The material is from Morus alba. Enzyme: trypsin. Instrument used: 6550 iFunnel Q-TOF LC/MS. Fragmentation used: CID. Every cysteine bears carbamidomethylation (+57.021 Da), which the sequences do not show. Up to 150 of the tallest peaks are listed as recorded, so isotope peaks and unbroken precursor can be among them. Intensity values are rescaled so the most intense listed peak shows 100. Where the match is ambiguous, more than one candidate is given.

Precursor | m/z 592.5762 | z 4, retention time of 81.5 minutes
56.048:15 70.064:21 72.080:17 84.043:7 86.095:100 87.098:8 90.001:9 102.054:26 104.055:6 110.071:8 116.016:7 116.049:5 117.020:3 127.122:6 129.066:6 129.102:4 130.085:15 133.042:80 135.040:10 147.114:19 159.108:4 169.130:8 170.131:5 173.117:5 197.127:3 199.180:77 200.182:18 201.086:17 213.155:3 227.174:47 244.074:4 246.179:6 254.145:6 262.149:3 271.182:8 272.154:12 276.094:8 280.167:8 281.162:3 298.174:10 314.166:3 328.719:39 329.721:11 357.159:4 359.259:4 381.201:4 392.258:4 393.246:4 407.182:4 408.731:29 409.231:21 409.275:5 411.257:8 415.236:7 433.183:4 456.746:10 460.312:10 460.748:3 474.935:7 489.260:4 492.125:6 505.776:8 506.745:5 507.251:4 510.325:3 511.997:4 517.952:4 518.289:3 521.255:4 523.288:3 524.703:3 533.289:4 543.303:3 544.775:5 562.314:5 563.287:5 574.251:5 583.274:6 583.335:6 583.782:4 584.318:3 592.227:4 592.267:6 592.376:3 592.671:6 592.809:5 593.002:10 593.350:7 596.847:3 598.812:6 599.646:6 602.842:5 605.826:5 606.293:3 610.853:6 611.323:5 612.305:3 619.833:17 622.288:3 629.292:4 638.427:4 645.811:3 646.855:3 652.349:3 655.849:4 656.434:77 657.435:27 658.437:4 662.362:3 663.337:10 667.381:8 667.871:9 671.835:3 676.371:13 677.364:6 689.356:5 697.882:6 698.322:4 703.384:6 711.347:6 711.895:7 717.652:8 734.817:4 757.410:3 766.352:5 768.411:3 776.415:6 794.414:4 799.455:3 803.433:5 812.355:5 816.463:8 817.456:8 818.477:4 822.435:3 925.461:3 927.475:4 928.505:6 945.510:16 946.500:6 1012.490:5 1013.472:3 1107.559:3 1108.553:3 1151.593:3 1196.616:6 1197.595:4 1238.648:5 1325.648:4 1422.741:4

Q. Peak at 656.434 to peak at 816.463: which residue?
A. The difference is 160.029, which corresponds to cysteine (C) with carbamidomethylation, residue mass 160.031.

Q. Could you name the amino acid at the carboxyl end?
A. K, lysine.

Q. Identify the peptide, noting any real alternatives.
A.
1. LIMGSVSNHVISLAECPVTIVK, very strong, 99%

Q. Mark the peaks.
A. 70.06: immonium P; 72.08: immonium V; 84.04: immonium E-H2O; 86.10: immonium L/I; 87.10: immonium L/I 13C; 102.05: immonium E; 104.06: immonium M; 110.07: immonium H; 129.10: y1-H2O; 130.09: y1-NH3; 133.04: immonium C(cam); 147.11: y1; 197.13: internal-PV; 199.18: a2; 200.18: a2 13C; 201.09: internal-AE; 227.17: b2; 246.18: y2; 280.17: internal-PVT-H2O; 298.17: internal-PVT; 328.72: y6++; 357.16: internal-CPV; 359.26: y3; 408.73: y7++; 409.23: y7++ 13C; 411.26: internal-PVTI; 415.24: b4; 460.31: y4; 510.33: internal-PVTIV; 583.34: b6-H2O; 611.32: b12-NH3++; 619.83: b12++; 638.43: y6-H2O; 656.43: y6; 657.44: y6 13C; 658.44: y6 13C2; 667.38: b13-H2O++; 667.87: b13-NH3++; 676.37: b13++; 703.38: b14-NH3++; 711.90: b14++; 776.42: b15++; 816.46: y7; 945.51: y8; 1238.65: b12